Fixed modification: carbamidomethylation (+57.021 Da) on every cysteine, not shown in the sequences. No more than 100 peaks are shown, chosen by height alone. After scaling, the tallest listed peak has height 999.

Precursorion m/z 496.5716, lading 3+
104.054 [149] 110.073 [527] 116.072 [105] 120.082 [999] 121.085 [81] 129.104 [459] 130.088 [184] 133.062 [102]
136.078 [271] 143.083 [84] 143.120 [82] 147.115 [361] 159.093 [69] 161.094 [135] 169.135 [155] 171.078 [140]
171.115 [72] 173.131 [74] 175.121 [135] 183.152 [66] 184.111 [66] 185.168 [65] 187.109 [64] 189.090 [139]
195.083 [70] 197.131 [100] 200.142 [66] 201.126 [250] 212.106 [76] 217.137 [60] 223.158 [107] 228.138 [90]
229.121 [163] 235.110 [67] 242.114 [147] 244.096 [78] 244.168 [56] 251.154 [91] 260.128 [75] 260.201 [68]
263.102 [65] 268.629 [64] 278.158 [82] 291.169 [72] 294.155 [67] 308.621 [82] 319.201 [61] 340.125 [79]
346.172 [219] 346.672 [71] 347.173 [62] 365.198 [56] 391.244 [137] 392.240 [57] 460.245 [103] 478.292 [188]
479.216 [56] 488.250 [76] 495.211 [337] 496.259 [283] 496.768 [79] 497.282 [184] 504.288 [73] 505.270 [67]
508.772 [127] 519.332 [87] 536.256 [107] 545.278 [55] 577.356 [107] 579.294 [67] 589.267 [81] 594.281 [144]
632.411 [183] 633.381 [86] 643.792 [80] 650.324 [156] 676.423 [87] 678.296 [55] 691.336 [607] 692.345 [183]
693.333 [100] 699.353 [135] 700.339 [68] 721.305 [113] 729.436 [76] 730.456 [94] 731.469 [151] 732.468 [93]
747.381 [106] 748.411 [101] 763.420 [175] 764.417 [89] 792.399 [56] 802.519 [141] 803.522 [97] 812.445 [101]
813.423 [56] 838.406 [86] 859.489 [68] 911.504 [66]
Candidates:
1. NPVSDHFPVGCMK (0.99)
Modified residues: only the fixed ones | Monoisotopic mass: 1486.6697 Da | Matched intensity: 35% | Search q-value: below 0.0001 | Protein: Ribosomal RNA small subunit methyltransferase NEP1 (EMG1, Q92979) | Position in protein: 161-173 | Taxon: Homo sapiens | Measured neutral mass: 1486.693 Da | Residues the ladder does not order: N1-P2, S4-H6, V9-C11
Fragment annotation: immonium M 104.054 | immonium H 110.073 | immonium F 120.082 | immonium F isotope 121.085 | y1-H2O 129.104 | y1-NH3 130.088 | y1 147.115 | a2 184.111 | b2 212.106 | y2 278.158 | y6++ 346.172 | y6++ isotope 346.672 | y6++ 2nd isotope 347.173 | internal PVSDH 536.256 | y10++ 589.267 | y5 594.281 | y6 691.336 | y6 isotope 692.345 | y7 838.406

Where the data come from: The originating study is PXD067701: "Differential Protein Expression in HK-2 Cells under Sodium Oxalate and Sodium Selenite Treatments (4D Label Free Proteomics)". The biological material was derived from Homo sapiens. The sample: strain: HK-2; material: cells; treatment: sodium oxalate. Proteolytic enzyme: trypsin. Instrument: Q Exactive; fragmentation: HCD.